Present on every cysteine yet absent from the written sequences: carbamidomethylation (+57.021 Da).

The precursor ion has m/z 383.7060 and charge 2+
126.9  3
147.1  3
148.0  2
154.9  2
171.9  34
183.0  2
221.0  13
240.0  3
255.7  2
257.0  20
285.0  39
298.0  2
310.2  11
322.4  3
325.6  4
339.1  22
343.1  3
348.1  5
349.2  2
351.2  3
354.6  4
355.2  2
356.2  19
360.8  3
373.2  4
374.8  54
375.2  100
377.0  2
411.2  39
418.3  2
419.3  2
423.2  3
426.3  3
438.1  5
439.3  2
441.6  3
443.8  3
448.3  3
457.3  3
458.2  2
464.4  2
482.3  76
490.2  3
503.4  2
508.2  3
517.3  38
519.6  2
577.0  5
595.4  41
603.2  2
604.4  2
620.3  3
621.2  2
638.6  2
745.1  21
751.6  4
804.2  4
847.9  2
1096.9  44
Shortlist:
1. GNIATYK (near certain)
PTMs: none
Bonds covered: 6 of 6
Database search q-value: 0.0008
From protein: DUF5666 domain-containing protein (dnm_004990, A0A975BFF6)
Precursor neutral mass: 765.397 Da
Peak identities: 147.1 [y1+], 171.9 [b2+], 257.0 [a3+], 285.0 [b3+], 310.2 [y2+], 339.1 [b4-NH3+], 355.2 [y6++], 356.2 [b4+], 375.2 [prec-H2O++], 411.2 [y3+], 457.3 [b5+], 482.3 [y4+], 595.4 [y5+], 620.3 [b6+]

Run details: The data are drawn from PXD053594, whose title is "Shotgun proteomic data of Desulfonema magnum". The origin of the sample is Desulfonema magnum str. Montpellier. Sample conditions: material: cells; medium: butyrate; extract: whole-cell lysate, in-solution tryptic digest (shotgun). Protein digestion was performed with trypsin. Measured on Bruker Daltonics amaZon series. Fragment tolerance: 0.5 m/z.